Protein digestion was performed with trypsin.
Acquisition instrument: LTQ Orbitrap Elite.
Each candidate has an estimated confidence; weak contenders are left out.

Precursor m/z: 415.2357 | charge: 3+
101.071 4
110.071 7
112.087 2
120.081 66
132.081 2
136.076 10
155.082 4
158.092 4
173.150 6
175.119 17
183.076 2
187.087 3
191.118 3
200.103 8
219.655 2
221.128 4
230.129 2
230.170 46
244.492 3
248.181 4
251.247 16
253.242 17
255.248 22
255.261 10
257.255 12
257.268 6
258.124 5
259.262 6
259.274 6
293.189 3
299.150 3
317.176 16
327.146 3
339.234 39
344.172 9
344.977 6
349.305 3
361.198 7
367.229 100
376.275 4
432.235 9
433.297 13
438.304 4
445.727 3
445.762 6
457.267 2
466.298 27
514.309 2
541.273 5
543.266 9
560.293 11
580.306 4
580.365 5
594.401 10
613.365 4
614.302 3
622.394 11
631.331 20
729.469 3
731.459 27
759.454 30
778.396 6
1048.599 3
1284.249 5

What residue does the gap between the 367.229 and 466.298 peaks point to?
The spacing comes out at 99.069. That corresponds to valine (V), residue mass 99.068.

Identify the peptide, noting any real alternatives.
[TMT6plex]-HVFAQAWR, probability 99%

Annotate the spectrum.
101.07 = immonium Q, 110.07 = immonium H, 112.09 = immonium R-NH3, 120.08 = immonium F, 158.09 = y1-NH3, 175.12 = y1, 200.10 = int(AQ), 230.13 = int(AW-CO), 230.17 = cleaved tag, 258.12 = int(AW), 339.23 = a1, 344.17 = y2-NH3, 361.20 = y2, 367.23 = b1, 432.24 = y3, 438.30 = a2, 466.30 = b2, 543.27 = y4-NH3, 560.29 = y4, 613.37 = b3, 614.30 = y5-NH3, 631.33 = y5, 778.40 = y6

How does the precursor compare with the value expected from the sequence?
We calculate m/z 415.2348, so the error is +2.3 ppm.

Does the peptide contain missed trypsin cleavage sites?
Missed sites: 0.